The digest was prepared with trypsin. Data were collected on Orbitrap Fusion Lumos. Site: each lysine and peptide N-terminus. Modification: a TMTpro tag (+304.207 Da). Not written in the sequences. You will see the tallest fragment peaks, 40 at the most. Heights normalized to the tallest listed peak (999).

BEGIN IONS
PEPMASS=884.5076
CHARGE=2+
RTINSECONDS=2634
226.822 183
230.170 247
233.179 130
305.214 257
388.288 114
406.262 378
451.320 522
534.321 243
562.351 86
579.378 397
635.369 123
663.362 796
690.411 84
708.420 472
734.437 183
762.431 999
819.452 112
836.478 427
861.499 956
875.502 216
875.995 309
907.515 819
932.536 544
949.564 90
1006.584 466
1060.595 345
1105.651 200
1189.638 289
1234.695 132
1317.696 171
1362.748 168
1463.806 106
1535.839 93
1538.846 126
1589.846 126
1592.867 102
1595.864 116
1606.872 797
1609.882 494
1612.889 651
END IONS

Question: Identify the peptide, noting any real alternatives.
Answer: TQEVVAQEQK
Confidence: 0.99

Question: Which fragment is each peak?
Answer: 762.43: b4 | 861.50: b5 | 907.52: y5 | 663.36: b3 | 932.54: b6 | 451.32: y1 | 708.42: y3 | 1006.58: y6 | 836.48: y4 | 579.38: y2 | 406.26: b1 | 1060.60: b7 | 876.00: precursor-17(2+) | 1189.64: b8 | 305.21: cleaved tag | 534.32: b2 | 875.50: precursor-18(2+) | 1105.65: y7 | 734.44: a4 | 1317.70: b9 | 1362.75: y9 | 1234.70: y8 | 635.37: a3 | 819.45: y4-17 | 562.35: y2-17 | 690.41: y3-18

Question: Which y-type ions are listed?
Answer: y1, y2, y3, y4, y5, y6, y7, y8 and y9.

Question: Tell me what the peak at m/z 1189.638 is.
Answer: Assignment for m/z 1189.638: b8, i.e. the first 8 residues (TQEVVAQE), charge 1+.

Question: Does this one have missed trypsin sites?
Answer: No missed cleavages.

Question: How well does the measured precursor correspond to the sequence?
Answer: theoretical_mz=884.5085; error=-1.0 ppm.